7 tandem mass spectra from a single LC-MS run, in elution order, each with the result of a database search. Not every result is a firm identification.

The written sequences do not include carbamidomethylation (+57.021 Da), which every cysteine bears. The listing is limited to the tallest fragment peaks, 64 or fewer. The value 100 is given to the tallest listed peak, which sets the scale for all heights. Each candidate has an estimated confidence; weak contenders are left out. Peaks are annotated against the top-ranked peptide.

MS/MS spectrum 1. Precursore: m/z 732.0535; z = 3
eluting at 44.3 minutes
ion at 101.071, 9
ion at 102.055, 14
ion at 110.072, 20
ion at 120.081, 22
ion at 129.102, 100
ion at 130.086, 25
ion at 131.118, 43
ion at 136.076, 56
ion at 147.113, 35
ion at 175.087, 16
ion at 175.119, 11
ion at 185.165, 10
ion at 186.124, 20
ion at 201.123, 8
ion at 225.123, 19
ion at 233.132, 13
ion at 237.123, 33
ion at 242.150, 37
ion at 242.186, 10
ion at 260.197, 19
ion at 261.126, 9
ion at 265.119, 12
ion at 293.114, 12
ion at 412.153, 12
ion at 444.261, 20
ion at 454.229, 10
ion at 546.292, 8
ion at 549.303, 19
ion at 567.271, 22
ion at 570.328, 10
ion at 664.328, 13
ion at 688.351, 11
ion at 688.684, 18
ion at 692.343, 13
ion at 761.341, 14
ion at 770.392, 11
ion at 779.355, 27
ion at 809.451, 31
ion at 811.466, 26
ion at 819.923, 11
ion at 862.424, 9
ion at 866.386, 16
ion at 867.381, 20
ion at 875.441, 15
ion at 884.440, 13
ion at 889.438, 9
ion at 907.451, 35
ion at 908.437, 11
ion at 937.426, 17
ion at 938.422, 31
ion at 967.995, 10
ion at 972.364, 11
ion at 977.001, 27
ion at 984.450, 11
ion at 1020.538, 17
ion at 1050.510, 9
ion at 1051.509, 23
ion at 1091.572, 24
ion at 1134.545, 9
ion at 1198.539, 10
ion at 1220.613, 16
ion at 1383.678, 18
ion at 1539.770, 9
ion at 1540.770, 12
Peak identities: 147.113: y1+, 260.197: y2+, 549.303: y4+, 664.328: y5+, 779.355: y6+, 907.451: y7+, 454.229: y7++, 1020.538: y8+, 1091.572: y9+, 546.292: y9++, 1220.613: y10+, 1383.678: y11+, 692.343: y11++, 1539.770: y13+, 770.392: y13++, 819.923: y14++, 884.440: y15++, 977.001: y17++, 242.150: b2+, 811.466: b8+, 129.102: y1-H2O+, 130.086: y1-NH3+, 242.186: y2-H2O+, 444.261: y3-H2O+, 761.341: y6-H2O+, 889.438: y7-H2O+, 875.441: y15-H2O++, 225.123: b2-NH3+, 186.124: int GK, 265.119: int YE-CO, 293.114: int YE, 101.071: immonium Q, 102.055: immonium E, 136.076: immonium Y, 1540.770: y13+ isotope
Leading candidate: LQGKEVGVYEALKDDSW(+15.99)LK (prob. 75%); else none of these (prob. 25%)
Observed mass: 2193.139 Da

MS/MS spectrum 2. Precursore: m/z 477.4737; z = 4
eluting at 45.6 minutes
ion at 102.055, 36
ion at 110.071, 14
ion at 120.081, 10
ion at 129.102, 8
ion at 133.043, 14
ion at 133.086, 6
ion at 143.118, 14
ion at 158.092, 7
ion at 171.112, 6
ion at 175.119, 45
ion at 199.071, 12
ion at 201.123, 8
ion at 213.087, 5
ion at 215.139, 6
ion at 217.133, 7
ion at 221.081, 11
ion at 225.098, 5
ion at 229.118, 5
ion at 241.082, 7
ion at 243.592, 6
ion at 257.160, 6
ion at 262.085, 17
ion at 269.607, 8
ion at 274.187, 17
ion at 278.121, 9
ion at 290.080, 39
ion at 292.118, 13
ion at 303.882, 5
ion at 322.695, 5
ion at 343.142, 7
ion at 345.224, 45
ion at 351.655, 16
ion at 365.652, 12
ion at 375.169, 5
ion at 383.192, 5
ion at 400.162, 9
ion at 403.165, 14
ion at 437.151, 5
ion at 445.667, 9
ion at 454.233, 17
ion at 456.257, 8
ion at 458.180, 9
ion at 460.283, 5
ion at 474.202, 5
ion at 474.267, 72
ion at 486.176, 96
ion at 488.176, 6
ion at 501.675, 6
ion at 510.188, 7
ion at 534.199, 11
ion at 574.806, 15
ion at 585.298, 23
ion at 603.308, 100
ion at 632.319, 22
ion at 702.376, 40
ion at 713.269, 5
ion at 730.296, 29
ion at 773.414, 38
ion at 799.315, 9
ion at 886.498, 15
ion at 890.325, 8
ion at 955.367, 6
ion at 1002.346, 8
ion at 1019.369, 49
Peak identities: 175.119: y1+, 274.187: y2+, 345.224: y3+, 474.267: y4+, 603.308: y5+, 702.376: y6+, 773.414: y7+, 886.498: y8+, 225.098: b2+, 486.176: b4+, 243.592: b4++, 292.118: b5++, 730.296: b6+, 365.652: b6++, 890.325: b7+, 445.667: b7++, 1019.369: b8+, 510.188: b8++, 158.092: y1-NH3+, 257.160: y2-NH3+, 456.257: y4-H2O+, 585.298: y5-H2O+, 713.269: b6-NH3+, 437.151: b7-NH3++, 955.367: b8-CH4SO+, 1002.346: b8-NH3+, 501.675: b8-NH3++, 458.180: a4+, 143.118: int AV-CO, 171.112: int AV, 201.123: int VE-CO, 229.118: int VE, 262.085: int M(+15.99)N, 290.080: int CE, 403.165: int CEI, 474.202: int CEIA, 534.199: int PFCE, 102.055: immonium E, 110.071: immonium H, 120.081: immonium F, 133.043: immonium C(cam)
Leading candidate: HSM(+15.99)NPFCEIAVEEAVR as its M+2 isotope (prob. 99%)
Chemical formula: C80H125N23O27S2
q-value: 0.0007
Protein: Electron transfer flavoprotein subunit beta (ETFB, P38117)
Location: 36-51
Organism: Homo sapiens
Observed mass: 1905.866 Da (M+2 peak)
Order not fixed by the main ion series: H1-S2, M3-N4

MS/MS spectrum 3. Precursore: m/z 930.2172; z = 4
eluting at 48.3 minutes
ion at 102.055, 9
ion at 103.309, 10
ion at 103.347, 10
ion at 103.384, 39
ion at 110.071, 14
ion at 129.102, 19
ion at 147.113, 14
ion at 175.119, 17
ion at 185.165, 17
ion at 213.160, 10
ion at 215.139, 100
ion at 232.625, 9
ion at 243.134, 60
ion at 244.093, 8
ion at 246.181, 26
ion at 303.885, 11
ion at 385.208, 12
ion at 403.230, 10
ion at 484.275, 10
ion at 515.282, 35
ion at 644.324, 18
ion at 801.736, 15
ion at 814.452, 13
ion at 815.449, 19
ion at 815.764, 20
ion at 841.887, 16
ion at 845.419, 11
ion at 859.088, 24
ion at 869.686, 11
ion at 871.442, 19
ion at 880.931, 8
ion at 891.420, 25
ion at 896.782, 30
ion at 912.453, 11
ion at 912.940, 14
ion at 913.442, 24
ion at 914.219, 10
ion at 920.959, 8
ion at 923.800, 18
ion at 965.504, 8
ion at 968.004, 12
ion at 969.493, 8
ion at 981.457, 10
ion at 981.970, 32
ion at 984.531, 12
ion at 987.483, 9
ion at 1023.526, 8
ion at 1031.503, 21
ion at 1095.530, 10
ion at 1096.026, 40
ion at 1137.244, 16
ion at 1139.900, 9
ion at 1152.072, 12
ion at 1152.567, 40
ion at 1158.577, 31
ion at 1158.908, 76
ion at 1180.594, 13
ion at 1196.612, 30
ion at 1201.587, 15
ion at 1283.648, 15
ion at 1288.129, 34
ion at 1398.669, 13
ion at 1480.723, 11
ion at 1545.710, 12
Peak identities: 147.113: y1+, 246.181: y2+, 515.282: y5+, 644.324: y6+, 871.442: y8+, 984.531: y9+, 1196.612: y11+, 1283.648: y12+, 1398.669: y13+, 1545.710: y14+, 841.887: y15++, 891.420: y16++, 1158.577: y33+++, 1201.587: y34+++, 243.134: b2+, 968.004: b19++, 129.102: y1-H2O+, 215.139: a2+, 244.093: int EGG, 102.055: immonium E, 110.071: immonium H, 1158.908: y33+++ isotope
Leading candidate: LEGGEVDLKGPKVEAPSLDVHM(+15.99)DSPDINIEGPDVK as its M+2 isotope (prob. 90%)
Chemical formula: C160H259N41O58S
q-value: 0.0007
Protein: Neuroblast differentiation-associated protein AHNAK (AHNAK, Q09666)
Location: 4937-4971
Organism: Homo sapiens
Observed mass: 3716.840 Da (M+2 peak)
Order not fixed by the main ion series: G3-D19, P25-D26, N28-I29, G31-D33

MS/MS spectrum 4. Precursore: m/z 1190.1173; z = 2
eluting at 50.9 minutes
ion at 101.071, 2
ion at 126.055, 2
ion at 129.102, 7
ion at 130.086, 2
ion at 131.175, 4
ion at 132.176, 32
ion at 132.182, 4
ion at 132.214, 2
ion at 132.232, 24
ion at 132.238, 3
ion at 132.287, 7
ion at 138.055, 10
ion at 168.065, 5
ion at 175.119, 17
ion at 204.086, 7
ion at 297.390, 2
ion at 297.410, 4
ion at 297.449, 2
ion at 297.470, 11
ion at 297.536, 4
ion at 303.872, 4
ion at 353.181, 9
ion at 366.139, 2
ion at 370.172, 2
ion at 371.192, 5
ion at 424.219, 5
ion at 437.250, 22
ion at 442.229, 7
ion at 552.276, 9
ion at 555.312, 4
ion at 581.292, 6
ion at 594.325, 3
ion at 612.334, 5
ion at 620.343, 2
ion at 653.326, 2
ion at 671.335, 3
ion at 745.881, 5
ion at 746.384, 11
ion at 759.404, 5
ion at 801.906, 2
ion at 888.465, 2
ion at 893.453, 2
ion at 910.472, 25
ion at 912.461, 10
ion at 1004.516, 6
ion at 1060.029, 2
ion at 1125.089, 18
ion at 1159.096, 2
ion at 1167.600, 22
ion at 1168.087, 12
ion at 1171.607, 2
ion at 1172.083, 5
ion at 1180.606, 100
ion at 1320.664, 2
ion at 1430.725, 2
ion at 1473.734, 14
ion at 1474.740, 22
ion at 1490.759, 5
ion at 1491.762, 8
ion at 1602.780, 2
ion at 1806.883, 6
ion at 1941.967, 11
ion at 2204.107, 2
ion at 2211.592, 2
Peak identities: 175.119: y1+, 437.250: y3+, 552.276: y4+, 910.472: y7+, 1490.759: y13+, 745.881: y13++, 1004.516: y18++, 1125.089: y20++, 371.192: b3+, 442.229: b4+, 555.312: b5+, 612.334: b6+, 759.404: b7+, 1941.967: b18+, 893.453: y7-NH3+, 1473.734: y13-NH3+, 1602.780: y14-NH3+, 1060.029: y19-NH3++, 353.181: b3-H2O+, 424.219: b4-H2O+, 594.325: b6-H2O+, 1180.606: p-H2O++, 581.292: int PGPITD, 101.071: immonium Q, 746.384: y13++ isotope, 1474.740: y13-NH3+ isotope, 1491.762: y13+ isotope
Leading candidate: ELQALGFQ(+0.98)PGPITDTTRDVYR as its M+1 isotope (prob. 90%)
Chemical formula: C105H164N28O35
Protein: LEM domain-containing protein 2 (LEMD2, Q8NC56)
Location: 12-32
Organism: Homo sapiens
Observed mass: 2378.220 Da (M+1 peak)
Order not fixed by the main ion series: L2-Q3, P9-D14, T15-R17, V19-Y20

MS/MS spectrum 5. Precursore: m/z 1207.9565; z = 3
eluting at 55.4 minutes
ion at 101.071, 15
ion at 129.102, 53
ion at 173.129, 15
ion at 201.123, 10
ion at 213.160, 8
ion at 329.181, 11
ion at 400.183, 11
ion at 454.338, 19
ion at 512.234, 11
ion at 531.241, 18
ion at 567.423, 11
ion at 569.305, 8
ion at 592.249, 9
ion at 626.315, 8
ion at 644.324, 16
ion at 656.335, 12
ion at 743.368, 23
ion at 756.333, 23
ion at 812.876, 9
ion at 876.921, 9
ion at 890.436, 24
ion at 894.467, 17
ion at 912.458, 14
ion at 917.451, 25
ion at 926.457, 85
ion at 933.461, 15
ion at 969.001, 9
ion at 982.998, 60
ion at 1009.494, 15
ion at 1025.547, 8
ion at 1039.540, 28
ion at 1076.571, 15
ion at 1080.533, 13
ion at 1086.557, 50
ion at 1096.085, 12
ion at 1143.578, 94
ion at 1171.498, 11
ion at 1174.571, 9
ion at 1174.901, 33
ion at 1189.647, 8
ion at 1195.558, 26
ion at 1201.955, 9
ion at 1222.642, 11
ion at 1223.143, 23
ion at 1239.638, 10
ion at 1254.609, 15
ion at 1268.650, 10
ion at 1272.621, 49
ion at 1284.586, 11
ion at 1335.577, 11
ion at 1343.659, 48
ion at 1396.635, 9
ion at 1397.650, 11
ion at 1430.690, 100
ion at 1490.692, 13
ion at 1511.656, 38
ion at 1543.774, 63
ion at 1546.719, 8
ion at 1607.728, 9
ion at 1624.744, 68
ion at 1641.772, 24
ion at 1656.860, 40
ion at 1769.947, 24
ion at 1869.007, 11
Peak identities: 569.305: y5+, 656.335: y6+, 743.368: y7+, 890.436: y8+, 1086.557: y10+, 1143.578: y11+, 1272.621: y12+, 1343.659: y13+, 1430.690: y14+, 1543.774: y15+, 1656.860: y16+, 1769.947: y17+, 1869.007: y18+, 201.123: b2+, 329.181: b3+, 531.241: b5+, 644.324: b6+, 894.467: b8+, 1009.494: b9+, 1080.533: b10+, 1195.558: b11+, 1396.635: b13+, 1511.656: b14+, 756.333: b14++, 1624.744: b15+, 812.876: b15++, 876.921: b16++, 926.457: b17++, 982.998: b18++, 1039.540: b19++, 1096.085: b20++, 1239.638: b23++, 129.102: y1-H2O+, 1254.609: y12-H2O+, 626.315: b6-H2O+, 1607.728: b15-NH3+, 917.451: b17-H2O++, 173.129: a2+, 213.160: int VI, 454.338: int LKVI, 101.071: immonium Q, 1397.650: b13+ isotope
Leading candidate: SLQSDILHDADSNDLKVIIISAEGPVFSSGHDLK as its M+1 isotope (prob. 99%)
Chemical formula: C158H254N42O55
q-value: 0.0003
Protein: Enoyl-CoA hydratase domain-containing protein 3, mitochondrial (ECHDC3, Q96DC8)
Location: 77-110
Organism: Homo sapiens
Observed mass: 3620.848 Da (M+1 peak)
Order not fixed by the main ion series: S1-L2, S4-D5, L7-H8, S12-N13, P25-V26, G30-K34

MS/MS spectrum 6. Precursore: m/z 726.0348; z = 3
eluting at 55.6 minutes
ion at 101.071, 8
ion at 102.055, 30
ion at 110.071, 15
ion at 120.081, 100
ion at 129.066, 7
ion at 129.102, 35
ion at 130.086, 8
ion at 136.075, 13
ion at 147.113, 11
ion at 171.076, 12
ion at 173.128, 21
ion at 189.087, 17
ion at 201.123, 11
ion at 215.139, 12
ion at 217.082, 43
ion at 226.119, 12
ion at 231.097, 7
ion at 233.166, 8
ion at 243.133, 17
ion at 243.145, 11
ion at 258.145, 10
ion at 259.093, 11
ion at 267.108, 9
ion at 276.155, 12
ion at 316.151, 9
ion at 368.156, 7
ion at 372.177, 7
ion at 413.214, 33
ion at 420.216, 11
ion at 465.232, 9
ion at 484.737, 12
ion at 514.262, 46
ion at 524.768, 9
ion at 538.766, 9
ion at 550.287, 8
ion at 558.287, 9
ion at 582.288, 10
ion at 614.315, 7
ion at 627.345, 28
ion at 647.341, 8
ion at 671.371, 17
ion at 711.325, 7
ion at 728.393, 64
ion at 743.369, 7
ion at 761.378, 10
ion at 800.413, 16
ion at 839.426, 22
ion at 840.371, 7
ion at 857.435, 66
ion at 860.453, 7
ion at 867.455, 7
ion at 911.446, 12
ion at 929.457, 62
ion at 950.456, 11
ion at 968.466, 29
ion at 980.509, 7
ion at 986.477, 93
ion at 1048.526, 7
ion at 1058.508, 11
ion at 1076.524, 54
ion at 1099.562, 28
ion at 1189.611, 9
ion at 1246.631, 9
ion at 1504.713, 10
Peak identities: 147.113: y1+, 980.509: y16++, 217.082: b2+, 316.151: b3+, 558.287: b5+, 671.371: b6+, 800.413: b7+, 929.457: b8+, 465.232: b8++, 1076.524: b9+, 538.766: b9++, 1189.611: b10+, 129.102: y1-H2O+, 130.086: y1-NH3+, 243.133: y2-NH3+, 911.446: b8-H2O+, 1058.508: b9-H2O+, 950.456: b16-NH3++, 189.087: a2+, 1048.526: a9+, 372.177: int IEE, 102.055: immonium E, 120.081: immonium F
Leading candidate: TDVNKIEEFLEEVLCPP(+15.99)K (prob. 50%); else TDVNKIEEFLEEVLCP(+15.99)PK (prob. 20%); else none of these (prob. 30%)
Observed mass: 2175.083 Da

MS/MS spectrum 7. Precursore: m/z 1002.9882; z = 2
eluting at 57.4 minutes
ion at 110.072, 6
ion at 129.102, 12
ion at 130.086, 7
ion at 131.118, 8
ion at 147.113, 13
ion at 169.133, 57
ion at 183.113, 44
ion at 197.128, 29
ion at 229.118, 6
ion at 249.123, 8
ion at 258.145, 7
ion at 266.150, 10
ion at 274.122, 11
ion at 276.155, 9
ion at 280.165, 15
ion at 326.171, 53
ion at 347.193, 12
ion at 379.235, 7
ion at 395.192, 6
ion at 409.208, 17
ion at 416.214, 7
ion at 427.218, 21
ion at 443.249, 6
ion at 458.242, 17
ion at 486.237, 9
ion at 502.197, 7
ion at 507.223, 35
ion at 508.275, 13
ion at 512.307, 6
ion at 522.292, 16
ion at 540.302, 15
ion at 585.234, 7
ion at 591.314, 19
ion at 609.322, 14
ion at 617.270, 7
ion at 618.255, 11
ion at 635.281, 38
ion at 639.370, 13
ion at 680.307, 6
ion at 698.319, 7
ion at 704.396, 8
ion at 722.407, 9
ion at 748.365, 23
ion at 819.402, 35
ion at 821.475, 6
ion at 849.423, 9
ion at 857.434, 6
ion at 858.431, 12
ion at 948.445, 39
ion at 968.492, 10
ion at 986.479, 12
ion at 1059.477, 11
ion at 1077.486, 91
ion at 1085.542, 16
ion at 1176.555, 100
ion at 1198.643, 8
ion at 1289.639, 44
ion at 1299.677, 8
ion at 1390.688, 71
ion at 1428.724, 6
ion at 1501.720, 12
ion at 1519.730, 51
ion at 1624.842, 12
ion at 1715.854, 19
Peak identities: 147.113: y1+, 276.155: y2+, 347.193: y3+, 507.223: y4+, 635.281: y5+, 748.365: y6+, 819.402: y7+, 948.445: y8+, 1077.486: y9+, 1176.555: y10+, 1289.639: y11+, 1390.688: y12+, 1519.730: y13+, 274.122: b2+, 486.237: b4+, 129.102: y1-H2O+, 130.086: y1-NH3+, 258.145: y2-H2O+, 617.270: y5-H2O+, 618.255: y5-NH3+, 1059.477: y9-H2O+, 1501.720: y13-H2O+, 698.319: b6-H2O+, 458.242: a4+, 229.118: int VE, 443.249: int VETL, 502.197: int CP(+15.99)VE
Leading candidate: ICP(+15.99)VETLVEEAIQCAEK (prob. 70%); else none of these (prob. 30%)
Observed mass: 2003.962 Da

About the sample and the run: In terms of species, the sample is from Homo sapiens. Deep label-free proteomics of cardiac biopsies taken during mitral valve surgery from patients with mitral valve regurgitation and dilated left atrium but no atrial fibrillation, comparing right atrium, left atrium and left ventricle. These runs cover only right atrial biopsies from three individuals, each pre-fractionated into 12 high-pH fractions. Conditions of this sample: material: right atrium biopsy; clinical group: mitral valve regurgitation; fraction: 10. The protein sample was treated with trypsin for digestion. Which instrument and fragmentation? Q Exactive and HCD.